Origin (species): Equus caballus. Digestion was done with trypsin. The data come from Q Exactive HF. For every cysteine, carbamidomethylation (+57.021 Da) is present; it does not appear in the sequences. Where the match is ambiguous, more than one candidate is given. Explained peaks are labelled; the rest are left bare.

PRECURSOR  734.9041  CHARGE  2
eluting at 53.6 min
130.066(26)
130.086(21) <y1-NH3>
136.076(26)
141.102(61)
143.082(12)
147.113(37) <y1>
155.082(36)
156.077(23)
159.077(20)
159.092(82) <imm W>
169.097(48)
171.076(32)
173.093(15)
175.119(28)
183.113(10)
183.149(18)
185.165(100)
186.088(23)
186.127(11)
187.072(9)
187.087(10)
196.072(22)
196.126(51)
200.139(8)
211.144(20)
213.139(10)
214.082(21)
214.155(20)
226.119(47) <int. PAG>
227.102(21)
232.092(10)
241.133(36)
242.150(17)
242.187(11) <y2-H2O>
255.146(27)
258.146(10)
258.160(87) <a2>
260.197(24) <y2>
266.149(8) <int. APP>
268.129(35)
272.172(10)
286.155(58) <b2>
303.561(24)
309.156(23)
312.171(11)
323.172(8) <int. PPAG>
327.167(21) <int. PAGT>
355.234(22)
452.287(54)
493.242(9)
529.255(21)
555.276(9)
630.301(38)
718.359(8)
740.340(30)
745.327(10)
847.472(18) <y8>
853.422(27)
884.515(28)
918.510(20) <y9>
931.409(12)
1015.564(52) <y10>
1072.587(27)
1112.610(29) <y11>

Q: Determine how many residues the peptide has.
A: 14 amino acid residues.

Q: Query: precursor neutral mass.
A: In daltons, 1467.794, from (m/z − 1.00728) × 2.

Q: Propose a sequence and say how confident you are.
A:
#1 WVAPPAGTGCVILK, probability 99%

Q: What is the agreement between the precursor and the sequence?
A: From the calculated m/z, 734.9027, an error of +1.9 ppm follows.